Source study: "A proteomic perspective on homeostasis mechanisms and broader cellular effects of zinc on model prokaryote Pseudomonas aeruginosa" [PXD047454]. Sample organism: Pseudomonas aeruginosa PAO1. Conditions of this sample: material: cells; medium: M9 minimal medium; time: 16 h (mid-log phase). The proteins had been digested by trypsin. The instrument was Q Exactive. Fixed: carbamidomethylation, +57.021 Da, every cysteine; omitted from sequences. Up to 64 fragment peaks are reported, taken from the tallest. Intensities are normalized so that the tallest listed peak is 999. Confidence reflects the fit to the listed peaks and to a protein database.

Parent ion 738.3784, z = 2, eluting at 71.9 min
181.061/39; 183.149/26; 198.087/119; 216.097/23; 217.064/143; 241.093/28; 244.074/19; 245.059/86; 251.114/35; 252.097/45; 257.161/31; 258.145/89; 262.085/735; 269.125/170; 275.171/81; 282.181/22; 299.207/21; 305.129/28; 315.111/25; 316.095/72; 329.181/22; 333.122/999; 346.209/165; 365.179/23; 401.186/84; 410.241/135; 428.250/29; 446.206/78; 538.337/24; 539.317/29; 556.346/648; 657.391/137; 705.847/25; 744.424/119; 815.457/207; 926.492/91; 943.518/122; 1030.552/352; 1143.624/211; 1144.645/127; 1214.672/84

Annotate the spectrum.
b2-CH4SO	198.087
int. SQ	216.097
b2-H2O	244.074
b2-NH3	245.059
y2-H2O	257.161
y2-NH3	258.145
b2	262.085
b3-CH4SO	269.125
y2	275.171
int. PLA	282.181
a3	305.129
b3-H2O	315.111
b3-NH3	316.095
y3-NH3	329.181
b3	333.122
y3	346.209
int. PLAQ	410.241
b4	446.206
y5-NH3	539.317
y5	556.346
y6	657.391
y7	744.424
y8	815.457
y9-NH3	926.492
y9	943.518
y10	1030.552
y11	1143.624
y12	1214.672

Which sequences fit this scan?
M(+15.99)NALSQASTPLAQK, 0.99

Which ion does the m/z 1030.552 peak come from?
m/z 1030.552 is assigned as y10, that is, the last 10 residues (SQASTPLAQK), charge 1+.

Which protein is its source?
Chaperone protein DnaK (dnaK, Q9HV43), residues 588 to 601.